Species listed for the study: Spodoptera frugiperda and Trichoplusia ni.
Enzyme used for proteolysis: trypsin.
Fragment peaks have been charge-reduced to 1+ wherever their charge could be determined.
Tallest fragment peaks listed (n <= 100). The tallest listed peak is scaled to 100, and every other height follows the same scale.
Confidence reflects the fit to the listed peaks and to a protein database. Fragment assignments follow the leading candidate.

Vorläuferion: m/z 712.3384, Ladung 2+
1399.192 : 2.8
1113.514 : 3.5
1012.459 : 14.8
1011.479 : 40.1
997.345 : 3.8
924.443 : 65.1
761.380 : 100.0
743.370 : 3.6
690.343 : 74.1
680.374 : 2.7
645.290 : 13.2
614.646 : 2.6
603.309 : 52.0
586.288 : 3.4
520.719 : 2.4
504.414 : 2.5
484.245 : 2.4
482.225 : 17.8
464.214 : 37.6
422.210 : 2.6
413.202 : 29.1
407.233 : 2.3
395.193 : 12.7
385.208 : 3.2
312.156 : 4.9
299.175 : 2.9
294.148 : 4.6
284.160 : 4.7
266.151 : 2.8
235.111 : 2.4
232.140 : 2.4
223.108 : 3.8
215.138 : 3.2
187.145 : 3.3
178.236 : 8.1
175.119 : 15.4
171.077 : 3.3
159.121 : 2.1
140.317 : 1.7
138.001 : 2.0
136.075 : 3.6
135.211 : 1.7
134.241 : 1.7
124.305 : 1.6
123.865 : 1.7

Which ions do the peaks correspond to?
175.12 (y1); 603.31 (y5); 690.34 (y6); 761.38 (y7); 924.44 (y8); 1011.48 (y9); 312.16 (b3); 413.20 (b4); 586.29 (y5-NH3); 743.37 (y7-H2O); 294.15 (b3-H2O); 395.19 (b4-H2O); 482.23 (b5-H2O); 645.29 (b6-H2O); 171.08 (a2); 284.16 (a3); 385.21 (a4); 187.15 (int. LT-CO); 215.14 (int. LT); 136.08 (imm(Y))

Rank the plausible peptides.
[Gln->pyro-Glu]-QSLTSYASPTTER
ID confidence: 0.99

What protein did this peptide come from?
Dynactin subunit 1 (LOC126912239, A0A9R0E634, Spodoptera frugiperda), residues 175 to 187 (other genes whose proteins hold it: 2).

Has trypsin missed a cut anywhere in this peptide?
Missed cleavages: none.

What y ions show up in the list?
y1, y5, y6, y7, y8 and y9.

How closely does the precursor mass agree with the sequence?
Calculated m/z: 712.3386; error: -0.3 ppm.